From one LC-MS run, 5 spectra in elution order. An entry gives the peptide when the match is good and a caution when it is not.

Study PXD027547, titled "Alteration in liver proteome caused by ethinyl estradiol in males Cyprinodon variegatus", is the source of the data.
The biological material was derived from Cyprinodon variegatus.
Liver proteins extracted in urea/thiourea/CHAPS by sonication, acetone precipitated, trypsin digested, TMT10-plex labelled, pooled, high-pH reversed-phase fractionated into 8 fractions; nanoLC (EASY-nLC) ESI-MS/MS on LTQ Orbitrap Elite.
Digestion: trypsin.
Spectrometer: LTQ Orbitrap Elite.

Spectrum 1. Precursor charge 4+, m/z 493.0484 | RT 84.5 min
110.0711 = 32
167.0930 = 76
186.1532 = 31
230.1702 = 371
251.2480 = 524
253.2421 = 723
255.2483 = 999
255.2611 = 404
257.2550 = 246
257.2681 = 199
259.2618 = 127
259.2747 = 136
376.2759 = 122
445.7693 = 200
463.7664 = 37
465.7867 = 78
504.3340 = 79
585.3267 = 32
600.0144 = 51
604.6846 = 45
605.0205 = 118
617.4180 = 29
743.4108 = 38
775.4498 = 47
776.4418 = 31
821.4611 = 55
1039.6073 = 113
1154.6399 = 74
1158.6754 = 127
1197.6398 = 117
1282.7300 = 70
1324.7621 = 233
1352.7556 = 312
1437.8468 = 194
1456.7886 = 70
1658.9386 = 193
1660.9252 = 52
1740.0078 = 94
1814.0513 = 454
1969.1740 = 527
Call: [TMT6plex]-VK[TMT6plex]EDLDH[Carbamidomethyl]LQK[TMT6plex]
Reliability: tentative, 40%
Annotated peaks: 110.07 = Imm-H, 230.17 = cleaved tag, 376.28 = y1, 463.77 = y5^2, 465.79 = b4^2, 504.33 = y2, 617.42 = y3, 1039.61 = y6, 1154.64 = y7, 1158.68 = b6, 1324.76 = a7, 1352.76 = b7, 1969.17 = parent

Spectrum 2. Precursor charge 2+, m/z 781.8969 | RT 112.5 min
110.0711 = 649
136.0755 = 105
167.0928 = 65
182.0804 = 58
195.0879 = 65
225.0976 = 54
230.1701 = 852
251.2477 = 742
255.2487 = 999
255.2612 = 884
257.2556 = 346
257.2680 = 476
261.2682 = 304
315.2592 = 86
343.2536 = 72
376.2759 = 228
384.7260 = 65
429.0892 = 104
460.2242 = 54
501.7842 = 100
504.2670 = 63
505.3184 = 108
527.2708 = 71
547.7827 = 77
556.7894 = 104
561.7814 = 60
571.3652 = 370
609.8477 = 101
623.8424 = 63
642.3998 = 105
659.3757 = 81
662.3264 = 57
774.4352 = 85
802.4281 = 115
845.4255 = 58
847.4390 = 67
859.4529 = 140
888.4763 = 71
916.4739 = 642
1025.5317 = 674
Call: [TMT6plex]-ILDAC[Carbamidomethyl]GGHSIGAY
Reliability: confident, 99%
Mods: a TMT 6/10/11-plex tag on the N-terminus and carbamidomethylation on C5
Bonds covered: 8 of 12
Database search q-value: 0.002
Annotated peaks: 110.07 = Imm-H, 136.08 = Imm-Y, 182.08 = y1, 230.17 = cleaved tag, 315.26 = a1, 343.25 = b1, 527.27 = b8^2, 561.78 = b9-H2O^2, 571.37 = b3, 642.40 = b4, 774.44 = a5, 802.43 = b5, 859.45 = b6, 888.48 = a7, 916.47 = b7

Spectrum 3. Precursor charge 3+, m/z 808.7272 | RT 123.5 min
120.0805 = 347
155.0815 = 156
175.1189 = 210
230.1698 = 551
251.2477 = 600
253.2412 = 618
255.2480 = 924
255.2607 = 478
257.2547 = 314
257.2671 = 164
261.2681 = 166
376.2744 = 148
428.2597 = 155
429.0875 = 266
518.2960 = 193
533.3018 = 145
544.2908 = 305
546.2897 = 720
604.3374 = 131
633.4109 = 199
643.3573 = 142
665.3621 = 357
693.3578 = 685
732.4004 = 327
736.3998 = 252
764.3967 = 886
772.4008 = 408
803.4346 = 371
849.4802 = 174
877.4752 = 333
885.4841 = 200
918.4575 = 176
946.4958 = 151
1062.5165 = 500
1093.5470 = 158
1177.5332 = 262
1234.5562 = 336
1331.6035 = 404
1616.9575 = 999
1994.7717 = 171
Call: [TMT6plex]-VGC[Carbamidomethyl]FALSEPGN[Deamidated]GSDAGAASTVAR
Reliability: confident, 99%
Mods: a TMT 6/10/11-plex tag on the N-terminus, carbamidomethylation on C3 and deamidation on N11
Bonds covered: 14 of 22
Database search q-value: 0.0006
Annotated peaks: 120.08 = Imm-F, 155.08 = internal PG, 175.12 = y1, 230.17 = cleaved tag, 428.26 = y4-H2O, 518.30 = a3, 533.30 = y5, 546.29 = b3, 604.34 = y6, 665.36 = a4, 693.36 = b4, 732.40 = y8, 736.40 = a5, 764.40 = b5, 803.43 = y9, 849.48 = a6, 877.48 = b6, 918.46 = y10, 946.50 = b7-H2O, 1062.52 = y12, 1093.55 = b8, 1177.53 = y13, 1234.56 = y14, 1331.60 = y15

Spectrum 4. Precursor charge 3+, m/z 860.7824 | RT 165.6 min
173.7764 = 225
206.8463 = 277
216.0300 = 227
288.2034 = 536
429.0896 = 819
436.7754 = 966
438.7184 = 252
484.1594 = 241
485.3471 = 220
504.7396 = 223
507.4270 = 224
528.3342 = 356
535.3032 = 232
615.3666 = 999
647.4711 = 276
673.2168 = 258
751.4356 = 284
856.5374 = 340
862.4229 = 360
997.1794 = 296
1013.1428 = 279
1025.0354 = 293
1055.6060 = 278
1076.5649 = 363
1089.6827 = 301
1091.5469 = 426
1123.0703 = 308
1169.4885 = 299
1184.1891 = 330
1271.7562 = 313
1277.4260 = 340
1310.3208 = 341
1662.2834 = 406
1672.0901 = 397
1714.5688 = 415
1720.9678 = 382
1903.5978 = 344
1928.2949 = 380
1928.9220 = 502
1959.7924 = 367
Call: [TMT6plex]-AQVSPYTDNVVTTIAESTADLR
Reliability: fairly confident, 85%
Mods: a TMT 6/10/11-plex tag on the N-terminus
Bonds covered: 6 of 21
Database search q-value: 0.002
Annotated peaks: 288.20 = y2, 528.33 = b3, 615.37 = b4, 862.42 = y8, 1076.56 = y10, 1091.55 = b8

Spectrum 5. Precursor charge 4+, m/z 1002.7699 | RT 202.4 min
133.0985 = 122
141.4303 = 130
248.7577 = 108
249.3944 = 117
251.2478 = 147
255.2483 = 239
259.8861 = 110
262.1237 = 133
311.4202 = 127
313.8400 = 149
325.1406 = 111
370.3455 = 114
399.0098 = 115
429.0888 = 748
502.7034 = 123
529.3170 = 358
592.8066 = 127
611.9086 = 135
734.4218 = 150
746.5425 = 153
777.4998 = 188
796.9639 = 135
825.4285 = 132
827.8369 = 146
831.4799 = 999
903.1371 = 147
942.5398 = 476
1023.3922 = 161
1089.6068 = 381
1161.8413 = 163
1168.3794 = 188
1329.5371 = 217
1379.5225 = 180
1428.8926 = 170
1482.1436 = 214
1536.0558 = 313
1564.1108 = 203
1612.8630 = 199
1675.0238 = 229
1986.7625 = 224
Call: [TMT6plex]-LAN[Deamidated]GSIVGFPNSTPYEGSILEADC[Carbamidomethyl]DILIPAASEK[TMT6plex]
Reliability: tentative, 60%
Annotated peaks: 529.32 = b3, 734.42 = y5, 831.48 = y6, 942.54 = b8, 1089.61 = b9